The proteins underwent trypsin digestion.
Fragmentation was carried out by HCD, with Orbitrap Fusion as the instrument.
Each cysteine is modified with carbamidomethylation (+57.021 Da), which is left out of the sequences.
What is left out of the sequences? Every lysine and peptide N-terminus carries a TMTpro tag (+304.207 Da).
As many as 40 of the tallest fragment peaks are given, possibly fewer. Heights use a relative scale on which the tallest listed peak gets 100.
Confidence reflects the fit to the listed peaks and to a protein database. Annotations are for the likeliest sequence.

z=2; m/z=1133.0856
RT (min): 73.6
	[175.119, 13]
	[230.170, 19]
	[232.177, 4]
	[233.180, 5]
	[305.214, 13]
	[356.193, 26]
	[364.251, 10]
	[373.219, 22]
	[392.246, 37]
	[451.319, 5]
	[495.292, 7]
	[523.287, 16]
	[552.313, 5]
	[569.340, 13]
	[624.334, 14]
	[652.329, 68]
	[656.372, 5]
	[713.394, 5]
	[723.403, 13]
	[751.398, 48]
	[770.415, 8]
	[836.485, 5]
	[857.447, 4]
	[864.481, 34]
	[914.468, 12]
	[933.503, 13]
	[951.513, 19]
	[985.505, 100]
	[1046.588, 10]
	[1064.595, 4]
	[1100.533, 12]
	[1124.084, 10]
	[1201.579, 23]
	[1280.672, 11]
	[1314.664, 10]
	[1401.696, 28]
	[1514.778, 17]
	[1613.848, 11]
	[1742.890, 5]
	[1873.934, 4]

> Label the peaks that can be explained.
y1	175.119
y3	373.219
y5	569.340
y6	656.372
y7	713.394
y8	770.415
y9	857.447
y10	914.468
y11	985.505
y12	1100.533
y13	1201.579
y14	1314.664
y15	1401.696
y16	1514.778
y17	1613.848
y18	1742.890
y19	1873.934
b1	392.246
b2	523.287
b3	652.329
b4	751.398
b5	864.481
b6	951.513
b7	1064.595
b9	1280.672
y3-17	356.193
y5-17	552.313
b6-18	933.503
b7-18	1046.588
a1	364.251
a2	495.292
a3	624.334
a4	723.403
a5	836.485
p-18^2+	1124.084
cleaved tag	305.214

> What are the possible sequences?
SMEVLSITDAGSGGSPVPTR (almost certain)

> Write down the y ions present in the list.
y1, y3, y5, y6, y7, y8, y9, y10, y11, y12, y13, y14, y15, y16, y17, y18 and y19.

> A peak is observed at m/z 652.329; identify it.
The ion observed at m/z 652.329 is b3. It represents the first 3 residues (SME), charge 1+.

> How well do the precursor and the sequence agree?
Calculated m/z: 1133.0894; error: -3.4 ppm.

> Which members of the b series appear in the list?
b1, b2, b3, b4, b5, b6, b7 and b9.